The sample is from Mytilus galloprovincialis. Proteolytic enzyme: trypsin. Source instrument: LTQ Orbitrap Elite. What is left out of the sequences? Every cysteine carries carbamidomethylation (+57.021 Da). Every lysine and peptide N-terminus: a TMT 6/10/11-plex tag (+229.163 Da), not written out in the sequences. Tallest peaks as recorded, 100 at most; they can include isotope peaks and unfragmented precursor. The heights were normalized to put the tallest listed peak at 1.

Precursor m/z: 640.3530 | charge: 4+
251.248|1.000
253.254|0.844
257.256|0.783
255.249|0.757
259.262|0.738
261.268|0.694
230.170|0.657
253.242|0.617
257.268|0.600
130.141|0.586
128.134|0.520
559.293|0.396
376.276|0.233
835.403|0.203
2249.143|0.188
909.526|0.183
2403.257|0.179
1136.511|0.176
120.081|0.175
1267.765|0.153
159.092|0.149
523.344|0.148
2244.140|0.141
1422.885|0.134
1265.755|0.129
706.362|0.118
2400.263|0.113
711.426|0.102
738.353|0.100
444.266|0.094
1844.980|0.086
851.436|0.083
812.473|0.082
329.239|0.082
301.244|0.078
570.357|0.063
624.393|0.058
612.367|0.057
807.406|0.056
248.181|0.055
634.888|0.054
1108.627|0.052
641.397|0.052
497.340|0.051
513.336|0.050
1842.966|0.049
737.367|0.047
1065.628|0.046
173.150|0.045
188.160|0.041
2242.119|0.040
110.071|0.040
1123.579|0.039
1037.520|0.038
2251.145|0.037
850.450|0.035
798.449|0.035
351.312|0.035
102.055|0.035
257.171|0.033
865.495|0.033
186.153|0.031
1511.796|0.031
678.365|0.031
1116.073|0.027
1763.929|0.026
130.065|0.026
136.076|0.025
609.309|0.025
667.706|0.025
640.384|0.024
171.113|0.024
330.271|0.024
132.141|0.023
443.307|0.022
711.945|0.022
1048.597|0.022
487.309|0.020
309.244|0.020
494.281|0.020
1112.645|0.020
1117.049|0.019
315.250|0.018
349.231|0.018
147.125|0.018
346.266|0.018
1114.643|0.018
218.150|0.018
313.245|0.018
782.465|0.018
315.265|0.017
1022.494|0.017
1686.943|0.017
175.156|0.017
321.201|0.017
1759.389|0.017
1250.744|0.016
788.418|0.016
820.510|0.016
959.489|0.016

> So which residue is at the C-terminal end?
Lysine (K).

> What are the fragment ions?
ion	m/z
y(1)	376.276
y(2)	523.344
y(3)	624.393
y(4)	711.426
y(5)	812.473
y(6)	909.526
y(7)	1065.628
y(8)	1422.885
y(8)++	711.945
b(1)	329.239
b(2)	444.266
b(3)	559.293
b(4)	706.362
b(5)	835.403
b(7)	1136.511
y(7)-NH3	1048.597
b(12)-NH3++	959.489
a(1)	301.244
a(4)	678.365
a(5)	807.406
internal-EWDK	788.418
E immonium	102.055
F immonium	120.081
W immonium	159.092
intact tag	230.170
tag reporter	128.134
tag reporter	130.141

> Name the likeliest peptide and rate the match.
* VDDFEWDKRPTSTFK (very strong)
Probable co-eluting peptide: YTNELISNIAGHK (3+), giving b(2) 494.281, y(2) 513.336, y(3) 570.357, y(4) 641.397, b(4) 737.367, b(5) 850.450